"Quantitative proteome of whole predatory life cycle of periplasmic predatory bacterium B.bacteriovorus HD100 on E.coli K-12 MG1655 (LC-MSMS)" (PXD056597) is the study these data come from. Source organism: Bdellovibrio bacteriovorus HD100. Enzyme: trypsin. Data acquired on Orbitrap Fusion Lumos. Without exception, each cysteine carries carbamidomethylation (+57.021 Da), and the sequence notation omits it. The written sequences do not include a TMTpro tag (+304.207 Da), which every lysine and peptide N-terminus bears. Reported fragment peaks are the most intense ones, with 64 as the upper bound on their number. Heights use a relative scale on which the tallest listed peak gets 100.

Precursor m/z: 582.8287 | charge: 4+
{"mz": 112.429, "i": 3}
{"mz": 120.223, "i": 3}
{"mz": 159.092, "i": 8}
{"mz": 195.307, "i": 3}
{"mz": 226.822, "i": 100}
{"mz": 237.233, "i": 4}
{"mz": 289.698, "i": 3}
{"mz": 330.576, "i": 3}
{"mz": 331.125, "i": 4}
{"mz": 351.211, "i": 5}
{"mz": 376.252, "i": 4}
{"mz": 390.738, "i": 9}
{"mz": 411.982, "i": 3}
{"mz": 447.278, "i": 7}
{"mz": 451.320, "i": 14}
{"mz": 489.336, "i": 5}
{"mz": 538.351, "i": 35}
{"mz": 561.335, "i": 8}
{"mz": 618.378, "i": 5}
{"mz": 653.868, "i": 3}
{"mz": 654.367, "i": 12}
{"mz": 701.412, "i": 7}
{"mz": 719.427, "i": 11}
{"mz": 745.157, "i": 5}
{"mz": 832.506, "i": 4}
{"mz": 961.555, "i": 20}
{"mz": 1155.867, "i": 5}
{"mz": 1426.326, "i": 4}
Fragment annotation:
538.351 y2
961.555 b6
451.320 y1
719.427 b4
159.092 imm(W)
701.412 b4-H2O
618.378 b3
489.336 b2
376.252 b1
331.125 int. TND
832.506 b5
Peptide: ALETLEWLTTNDVSK - 0.99
Formula: C92[13C]14H172N20[15N]4O33 | Calculated monoisotopic mass: 2327.2870 Da | Precursor mass error: -0.5 ppm | Explained intensity: 39% | Backbone bonds with an ion: 8 of 14 | Taxon: Bdellovibrio bacteriovorus | Residues the ladder does not order: W7-V13